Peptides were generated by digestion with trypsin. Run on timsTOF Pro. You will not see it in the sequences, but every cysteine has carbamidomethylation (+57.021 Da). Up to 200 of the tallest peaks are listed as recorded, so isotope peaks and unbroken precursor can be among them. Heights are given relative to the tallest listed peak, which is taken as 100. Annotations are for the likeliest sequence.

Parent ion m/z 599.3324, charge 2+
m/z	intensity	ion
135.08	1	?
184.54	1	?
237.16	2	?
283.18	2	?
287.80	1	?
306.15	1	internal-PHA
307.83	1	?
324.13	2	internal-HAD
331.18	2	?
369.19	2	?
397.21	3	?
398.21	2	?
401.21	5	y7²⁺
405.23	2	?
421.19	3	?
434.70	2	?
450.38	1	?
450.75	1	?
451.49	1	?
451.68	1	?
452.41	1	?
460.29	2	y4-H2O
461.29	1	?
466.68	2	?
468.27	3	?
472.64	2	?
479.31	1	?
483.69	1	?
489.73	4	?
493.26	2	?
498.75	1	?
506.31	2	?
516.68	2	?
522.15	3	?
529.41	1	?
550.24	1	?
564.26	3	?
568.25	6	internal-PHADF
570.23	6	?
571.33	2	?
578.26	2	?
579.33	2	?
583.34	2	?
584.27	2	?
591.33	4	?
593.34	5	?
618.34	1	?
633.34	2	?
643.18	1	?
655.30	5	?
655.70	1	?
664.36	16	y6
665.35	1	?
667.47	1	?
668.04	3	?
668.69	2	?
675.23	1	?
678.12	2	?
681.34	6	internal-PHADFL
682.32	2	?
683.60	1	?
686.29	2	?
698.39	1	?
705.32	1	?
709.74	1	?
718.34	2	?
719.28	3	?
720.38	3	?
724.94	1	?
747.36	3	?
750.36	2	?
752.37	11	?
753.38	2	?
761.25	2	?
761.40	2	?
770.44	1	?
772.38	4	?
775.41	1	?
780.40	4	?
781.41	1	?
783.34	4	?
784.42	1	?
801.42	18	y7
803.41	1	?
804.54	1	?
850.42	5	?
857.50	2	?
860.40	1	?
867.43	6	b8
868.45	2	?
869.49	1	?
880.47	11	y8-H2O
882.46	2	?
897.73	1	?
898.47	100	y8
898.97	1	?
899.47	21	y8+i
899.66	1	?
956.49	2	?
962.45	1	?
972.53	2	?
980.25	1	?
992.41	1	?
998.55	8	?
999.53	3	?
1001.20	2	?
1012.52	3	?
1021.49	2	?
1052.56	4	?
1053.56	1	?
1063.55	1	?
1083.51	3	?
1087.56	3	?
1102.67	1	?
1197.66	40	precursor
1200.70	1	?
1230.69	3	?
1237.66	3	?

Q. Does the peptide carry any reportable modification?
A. No modification to report.

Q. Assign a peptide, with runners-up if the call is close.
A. VTVPHADFLAK (98%)

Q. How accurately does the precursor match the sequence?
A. Calc. m/z 599.3350, error -4.3 ppm.

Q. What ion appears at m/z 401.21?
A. The ion at m/z 401.21 is y7²⁺, corresponding to the last 7 residues (HADFLAK), charge 2+.